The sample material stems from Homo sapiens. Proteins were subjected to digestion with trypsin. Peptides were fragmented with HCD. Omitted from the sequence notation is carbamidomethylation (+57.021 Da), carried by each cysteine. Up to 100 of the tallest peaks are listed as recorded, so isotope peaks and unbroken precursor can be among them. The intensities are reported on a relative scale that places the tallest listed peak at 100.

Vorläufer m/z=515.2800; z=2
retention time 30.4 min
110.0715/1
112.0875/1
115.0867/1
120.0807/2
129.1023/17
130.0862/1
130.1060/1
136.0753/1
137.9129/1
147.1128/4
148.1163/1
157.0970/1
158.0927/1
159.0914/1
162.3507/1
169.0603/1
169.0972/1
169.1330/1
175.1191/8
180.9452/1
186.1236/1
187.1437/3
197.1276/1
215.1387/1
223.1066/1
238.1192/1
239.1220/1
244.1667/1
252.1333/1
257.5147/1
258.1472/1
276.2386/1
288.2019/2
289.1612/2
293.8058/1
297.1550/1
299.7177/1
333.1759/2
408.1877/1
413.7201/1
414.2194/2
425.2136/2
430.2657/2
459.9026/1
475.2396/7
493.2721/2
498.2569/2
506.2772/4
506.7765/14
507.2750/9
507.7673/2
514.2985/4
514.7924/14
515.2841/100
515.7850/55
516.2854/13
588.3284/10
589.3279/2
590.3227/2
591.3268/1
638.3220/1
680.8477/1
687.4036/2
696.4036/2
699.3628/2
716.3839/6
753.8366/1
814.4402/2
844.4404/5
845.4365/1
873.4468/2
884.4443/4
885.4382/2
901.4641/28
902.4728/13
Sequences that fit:
1) KGQQLWNR (0.90)
Mods: none | Molecular formula: C45H72N16O12 | Monoisotopic mass: 1028.5516 Da | Protein's organism: Homo sapiens | Residues whose order the peaks leave open: none
Identified fragments:
112.09: Imm-R-NH3
158.09: y1-NH3
159.09: Imm-W
169.10: b2-NH3
175.12: y1
186.12: b2
289.16: y2
297.16: b3-NH3
425.21: b4-NH3
475.24: y3
506.28: prec-H2O++
515.28: prec++
515.79: prec++ iso1
516.29: prec++ iso2
588.33: y4
589.33: y4 iso1
699.36: y5-NH3
716.38: y5
844.44: y6
845.44: y6 iso1
884.44: y7-NH3
901.46: y7
902.47: y7 iso1